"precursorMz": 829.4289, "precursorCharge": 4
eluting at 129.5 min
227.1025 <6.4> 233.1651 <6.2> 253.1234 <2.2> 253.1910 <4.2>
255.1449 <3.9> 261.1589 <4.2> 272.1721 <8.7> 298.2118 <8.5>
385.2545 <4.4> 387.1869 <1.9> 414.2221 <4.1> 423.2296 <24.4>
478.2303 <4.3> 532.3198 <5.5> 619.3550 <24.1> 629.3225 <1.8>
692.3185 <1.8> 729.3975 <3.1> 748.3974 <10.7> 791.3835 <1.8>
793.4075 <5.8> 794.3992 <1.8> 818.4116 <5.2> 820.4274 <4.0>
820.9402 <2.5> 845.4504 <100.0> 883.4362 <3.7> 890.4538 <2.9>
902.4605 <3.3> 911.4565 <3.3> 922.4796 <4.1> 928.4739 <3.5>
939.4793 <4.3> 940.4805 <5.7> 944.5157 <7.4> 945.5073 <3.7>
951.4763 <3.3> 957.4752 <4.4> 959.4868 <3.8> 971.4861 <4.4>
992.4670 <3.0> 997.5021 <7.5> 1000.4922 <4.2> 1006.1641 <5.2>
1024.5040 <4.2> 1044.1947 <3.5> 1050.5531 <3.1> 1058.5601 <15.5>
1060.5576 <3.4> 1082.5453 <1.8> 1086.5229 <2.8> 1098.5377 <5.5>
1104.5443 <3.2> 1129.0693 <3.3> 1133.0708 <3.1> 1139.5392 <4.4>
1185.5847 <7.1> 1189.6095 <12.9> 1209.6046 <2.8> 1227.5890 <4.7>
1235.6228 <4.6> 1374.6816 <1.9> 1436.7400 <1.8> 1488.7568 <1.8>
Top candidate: LAIFSDKFQTGLDLEFNK[+58.0055]MNVPESFLPR - likely, 70%
Matched peaks: {"y2": 272.1721, "y3": 385.2545, "y5": 619.3550, "y6": 748.3974, "y7": 845.4504, "y7 2+": 423.2296, "y8": 944.5157, "y9": 1058.5601, "y10": 1189.6095, "y14 2+": 883.4362, "y16 2+": 997.5021, "y18 2+": 1082.5453, "y19 2+": 1133.0708, "y24 3+": 957.4752, "y26 3+": 1044.1947, "b3": 298.2118, "b5": 532.3198, "b9": 1050.5531, "b13": 1436.7400, "b19 2+": 1129.0693, "b21 2+": 1235.6228, "b24 3+": 928.4739, "y2-NH3": 255.1449, "y7-H2O 2+": 414.2221, "b6-H2O": 629.3225, "internal PE": 227.1025, "internal IF-CO": 233.1651, "internal IF": 261.1589, "internal TGLD": 387.1869, "internal FSDK": 478.2303}

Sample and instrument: The sample under study is from Nematostella vectensis. The proteins underwent trypsin digestion. Acquired on Q Exactive with HCD.